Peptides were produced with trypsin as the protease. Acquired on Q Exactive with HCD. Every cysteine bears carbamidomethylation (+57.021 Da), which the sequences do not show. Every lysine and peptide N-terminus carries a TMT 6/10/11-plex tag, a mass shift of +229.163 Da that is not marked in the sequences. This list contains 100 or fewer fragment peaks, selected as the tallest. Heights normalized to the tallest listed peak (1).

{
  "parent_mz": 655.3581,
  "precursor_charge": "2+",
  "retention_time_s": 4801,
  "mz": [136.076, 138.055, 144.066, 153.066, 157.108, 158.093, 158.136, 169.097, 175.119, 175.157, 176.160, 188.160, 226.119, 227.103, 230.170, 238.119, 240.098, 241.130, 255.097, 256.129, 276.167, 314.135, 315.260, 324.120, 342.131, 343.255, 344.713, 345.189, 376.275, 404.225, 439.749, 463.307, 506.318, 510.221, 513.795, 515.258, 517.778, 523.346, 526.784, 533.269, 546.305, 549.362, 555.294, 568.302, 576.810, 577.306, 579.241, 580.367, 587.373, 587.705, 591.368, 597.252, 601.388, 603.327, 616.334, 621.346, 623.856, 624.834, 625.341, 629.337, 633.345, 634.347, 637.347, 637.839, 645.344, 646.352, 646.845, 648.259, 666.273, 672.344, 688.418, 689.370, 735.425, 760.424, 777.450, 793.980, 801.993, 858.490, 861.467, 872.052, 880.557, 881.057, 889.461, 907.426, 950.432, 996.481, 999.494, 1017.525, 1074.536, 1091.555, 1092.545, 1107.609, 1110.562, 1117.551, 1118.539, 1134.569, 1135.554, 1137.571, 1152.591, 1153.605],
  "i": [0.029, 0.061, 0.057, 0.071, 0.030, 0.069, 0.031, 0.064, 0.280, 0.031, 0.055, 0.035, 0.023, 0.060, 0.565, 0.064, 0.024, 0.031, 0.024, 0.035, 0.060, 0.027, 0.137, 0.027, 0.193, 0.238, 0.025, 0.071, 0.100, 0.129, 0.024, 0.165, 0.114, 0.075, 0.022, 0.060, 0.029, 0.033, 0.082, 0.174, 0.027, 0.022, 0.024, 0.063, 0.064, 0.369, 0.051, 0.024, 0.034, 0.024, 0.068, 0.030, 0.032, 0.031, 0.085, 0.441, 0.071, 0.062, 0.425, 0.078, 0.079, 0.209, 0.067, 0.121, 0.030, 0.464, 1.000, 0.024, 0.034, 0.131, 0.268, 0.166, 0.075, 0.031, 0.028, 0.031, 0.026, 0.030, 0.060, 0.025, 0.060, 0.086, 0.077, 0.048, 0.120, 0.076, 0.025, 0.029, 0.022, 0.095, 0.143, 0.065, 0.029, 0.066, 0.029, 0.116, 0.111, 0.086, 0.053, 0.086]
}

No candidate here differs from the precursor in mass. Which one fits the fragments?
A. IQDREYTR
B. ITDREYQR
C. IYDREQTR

The answer is IYDREQTR, option C.

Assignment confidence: 0.99
Matched peaks:
175.119: y1 +R
276.167: y2 +T
404.225: y3 +Q
533.269: y4 +E
689.370: y5 +R
345.189: y5 2+
343.255: b1 +I
506.318: b2 +Y
621.346: b3 +D
777.450: b4 +R
517.778: b6 2+ +EQ
568.302: b7 2+ +T
157.108: y1-H2O
158.093: y1-NH3
515.258: y4-H2O
672.344: y5-NH3
950.432: y7-NH3
760.424: b4-NH3
889.461: b5-NH3
1017.525: b6-NH3
315.260: a1
646.352: prec-H2O 2+
646.845: prec-NH3 2+
136.076: Imm-Y
230.170: whole tag